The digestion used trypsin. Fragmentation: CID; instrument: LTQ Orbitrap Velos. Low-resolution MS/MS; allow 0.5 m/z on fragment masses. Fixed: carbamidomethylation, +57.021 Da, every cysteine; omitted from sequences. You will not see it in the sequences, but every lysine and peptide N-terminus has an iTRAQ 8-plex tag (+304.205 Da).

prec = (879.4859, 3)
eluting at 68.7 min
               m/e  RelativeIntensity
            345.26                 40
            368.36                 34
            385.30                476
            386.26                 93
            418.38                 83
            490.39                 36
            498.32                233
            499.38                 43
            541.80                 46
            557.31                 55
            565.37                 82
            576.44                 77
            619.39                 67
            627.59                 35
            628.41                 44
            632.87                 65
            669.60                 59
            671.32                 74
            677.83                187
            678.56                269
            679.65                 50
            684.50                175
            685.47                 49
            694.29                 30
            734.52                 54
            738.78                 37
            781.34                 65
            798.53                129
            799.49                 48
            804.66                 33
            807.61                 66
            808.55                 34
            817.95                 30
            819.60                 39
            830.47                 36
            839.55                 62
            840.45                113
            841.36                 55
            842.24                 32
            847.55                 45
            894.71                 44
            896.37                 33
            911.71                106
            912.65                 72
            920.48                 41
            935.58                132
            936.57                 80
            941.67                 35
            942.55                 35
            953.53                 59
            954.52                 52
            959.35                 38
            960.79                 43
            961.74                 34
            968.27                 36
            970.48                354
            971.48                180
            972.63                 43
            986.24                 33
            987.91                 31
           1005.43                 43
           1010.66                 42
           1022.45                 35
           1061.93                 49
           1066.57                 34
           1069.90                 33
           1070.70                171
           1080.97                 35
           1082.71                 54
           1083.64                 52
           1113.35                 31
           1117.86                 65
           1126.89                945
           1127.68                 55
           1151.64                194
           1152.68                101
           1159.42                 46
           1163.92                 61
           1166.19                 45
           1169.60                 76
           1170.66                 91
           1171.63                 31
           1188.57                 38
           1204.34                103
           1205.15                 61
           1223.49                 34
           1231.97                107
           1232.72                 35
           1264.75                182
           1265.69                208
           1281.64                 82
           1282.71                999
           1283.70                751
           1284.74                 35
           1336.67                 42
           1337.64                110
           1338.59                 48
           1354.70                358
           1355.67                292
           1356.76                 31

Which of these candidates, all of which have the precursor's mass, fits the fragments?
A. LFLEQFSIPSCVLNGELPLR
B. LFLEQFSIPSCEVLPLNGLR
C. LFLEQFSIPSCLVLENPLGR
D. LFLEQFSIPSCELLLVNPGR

The answer is A, LFLEQFSIPSCVLNGELPLR.

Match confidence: 99%
Assigned peaks:
- y3, 385.30
- y3 M+1, 386.26
- b1, 418.38
- y4, 498.32
- y4 M+1, 499.38
- b2, 565.37
- y12^2, 677.83
- b3, 678.56
- b3 M+1, 679.65
- y6, 684.50
- y6 M+1, 685.47
- y7, 798.53
- y7 M+1, 799.49
- b4, 807.61
- b4 M+1, 808.55
- y8, 911.71
- y8 M+1, 912.65
- b5, 935.58
- b5 M+1, 936.57
- y9, 1010.66
- b6, 1082.71
- b17^2, 1126.89
- b7-H2O, 1151.64
- b7-H2O M+1, 1152.68
- b7, 1169.60
- y10, 1170.66
- y10 M+1, 1171.63
- b19^2, 1231.97
- b8-H2O, 1264.75
- b8-NH3, 1265.69
- b8, 1282.71
- b8 M+1, 1283.70
- y12-NH3, 1337.64
- y12-NH3 M+1, 1338.59
- y12, 1354.70
- y12 M+1, 1355.67